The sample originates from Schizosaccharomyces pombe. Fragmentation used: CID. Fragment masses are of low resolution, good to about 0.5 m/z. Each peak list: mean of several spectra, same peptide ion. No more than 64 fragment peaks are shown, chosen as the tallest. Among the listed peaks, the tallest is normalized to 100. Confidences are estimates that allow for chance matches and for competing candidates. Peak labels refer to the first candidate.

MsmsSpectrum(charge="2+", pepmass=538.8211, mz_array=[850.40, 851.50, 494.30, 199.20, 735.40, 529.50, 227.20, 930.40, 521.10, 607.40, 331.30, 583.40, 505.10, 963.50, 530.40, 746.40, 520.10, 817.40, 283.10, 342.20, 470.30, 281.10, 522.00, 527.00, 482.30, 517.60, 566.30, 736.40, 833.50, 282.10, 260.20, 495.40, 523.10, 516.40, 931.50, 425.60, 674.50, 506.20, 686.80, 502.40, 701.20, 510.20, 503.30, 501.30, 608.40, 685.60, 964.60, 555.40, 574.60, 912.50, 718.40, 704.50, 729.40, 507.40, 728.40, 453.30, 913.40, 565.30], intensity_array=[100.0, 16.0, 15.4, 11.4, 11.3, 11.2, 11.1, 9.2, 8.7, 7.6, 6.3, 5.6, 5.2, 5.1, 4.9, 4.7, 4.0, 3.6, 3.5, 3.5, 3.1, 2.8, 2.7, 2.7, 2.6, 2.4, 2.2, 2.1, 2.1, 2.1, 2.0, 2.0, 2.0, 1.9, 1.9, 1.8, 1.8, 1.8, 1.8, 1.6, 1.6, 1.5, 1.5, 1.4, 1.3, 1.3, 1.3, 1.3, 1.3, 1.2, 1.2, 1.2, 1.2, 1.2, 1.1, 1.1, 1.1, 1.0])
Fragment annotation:
m/z 199.20: a2
m/z 227.20: b2
m/z 260.20: y2
m/z 331.30: y3
m/z 342.20: b3
m/z 470.30: b4
m/z 482.30: y8++
m/z 494.30: y4
m/z 495.40: y4 iso1
m/z 529.50: precursor-H2O++
m/z 566.30: b5-NH3
m/z 583.40: b5
m/z 607.40: y5
m/z 608.40: y5 iso1
m/z 735.40: y6
m/z 736.40: y6 iso1
m/z 746.40: b6
m/z 817.40: b7
m/z 833.50: y7-NH3
m/z 850.40: y7
m/z 851.50: y7 iso1
m/z 930.40: b8
m/z 931.50: b8 iso1
m/z 963.50: y8
m/z 964.60: y8 iso1
Ranked matches:
#1 LLDQIYALK - 0.99
PTMs: none; Theoretical neutral mass: 1075.6277 Da; Share of listed intensity explained: 77%